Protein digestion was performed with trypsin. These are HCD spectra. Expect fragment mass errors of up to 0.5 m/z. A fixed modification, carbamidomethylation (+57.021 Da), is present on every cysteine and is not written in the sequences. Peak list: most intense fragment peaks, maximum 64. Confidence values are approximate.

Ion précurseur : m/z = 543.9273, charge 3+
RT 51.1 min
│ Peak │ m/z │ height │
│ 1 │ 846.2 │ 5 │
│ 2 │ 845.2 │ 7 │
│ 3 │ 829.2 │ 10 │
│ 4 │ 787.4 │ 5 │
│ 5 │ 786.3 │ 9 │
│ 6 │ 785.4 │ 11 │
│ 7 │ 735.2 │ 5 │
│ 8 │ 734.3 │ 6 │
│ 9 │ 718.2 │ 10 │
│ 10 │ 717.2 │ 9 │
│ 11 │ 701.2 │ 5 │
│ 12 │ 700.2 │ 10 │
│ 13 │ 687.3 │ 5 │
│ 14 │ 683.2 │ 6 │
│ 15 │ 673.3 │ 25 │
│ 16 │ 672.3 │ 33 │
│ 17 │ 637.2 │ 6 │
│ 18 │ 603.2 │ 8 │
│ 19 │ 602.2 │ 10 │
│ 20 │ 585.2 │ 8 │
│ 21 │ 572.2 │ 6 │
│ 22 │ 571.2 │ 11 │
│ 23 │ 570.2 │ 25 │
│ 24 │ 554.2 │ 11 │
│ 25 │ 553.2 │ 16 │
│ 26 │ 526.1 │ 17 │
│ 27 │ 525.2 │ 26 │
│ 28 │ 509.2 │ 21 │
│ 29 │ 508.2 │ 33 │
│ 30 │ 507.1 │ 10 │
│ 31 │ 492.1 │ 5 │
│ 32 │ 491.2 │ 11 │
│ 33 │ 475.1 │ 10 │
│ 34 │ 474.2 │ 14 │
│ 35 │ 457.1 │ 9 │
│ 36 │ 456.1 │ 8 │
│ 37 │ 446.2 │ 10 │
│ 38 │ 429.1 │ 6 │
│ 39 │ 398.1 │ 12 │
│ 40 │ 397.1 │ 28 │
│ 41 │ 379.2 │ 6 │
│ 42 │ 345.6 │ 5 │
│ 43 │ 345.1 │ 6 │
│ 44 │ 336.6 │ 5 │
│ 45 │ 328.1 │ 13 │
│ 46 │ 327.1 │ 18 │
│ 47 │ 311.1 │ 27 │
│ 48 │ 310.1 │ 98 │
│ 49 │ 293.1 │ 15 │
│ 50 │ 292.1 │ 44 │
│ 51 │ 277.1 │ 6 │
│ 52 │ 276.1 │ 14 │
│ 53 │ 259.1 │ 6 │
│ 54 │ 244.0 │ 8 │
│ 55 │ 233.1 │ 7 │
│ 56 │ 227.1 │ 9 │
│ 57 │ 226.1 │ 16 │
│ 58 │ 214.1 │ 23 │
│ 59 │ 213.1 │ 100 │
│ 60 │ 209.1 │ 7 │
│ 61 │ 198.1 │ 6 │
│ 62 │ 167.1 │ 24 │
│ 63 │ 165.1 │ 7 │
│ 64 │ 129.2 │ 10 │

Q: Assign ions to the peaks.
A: 213.1 is y2; 226.1 is b2-H2O; 244.0 is b2; 292.1 is y3-H2O; 310.1 is y3; 336.6 is y6++; 379.2 is y4-H2O; 397.1 is y4; 456.1 is b4; 457.1 is y8++; 508.2 is y5-NH3; 525.2 is y5; 553.2 is b9++ or b5-NH3; 570.2 is b5; 571.2 is b5 13C; 672.3 is y6; 700.2 is b6-NH3 or b12-H2O++; 717.2 is b6; 785.4 is y7; 845.2 is b7

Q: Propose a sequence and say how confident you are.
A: DKPDNFQLFQSPHG
P(correct): 99%

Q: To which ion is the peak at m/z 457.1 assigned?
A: The m/z 457.1 peak is y8++, meaning the last 8 residues (QLFQSPHG), charge 2+.

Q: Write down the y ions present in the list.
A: y2, y3, y4, y5, y6, y7 and y8.

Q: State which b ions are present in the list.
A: b2, b4, b5, b6 and b7.

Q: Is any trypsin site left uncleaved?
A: None.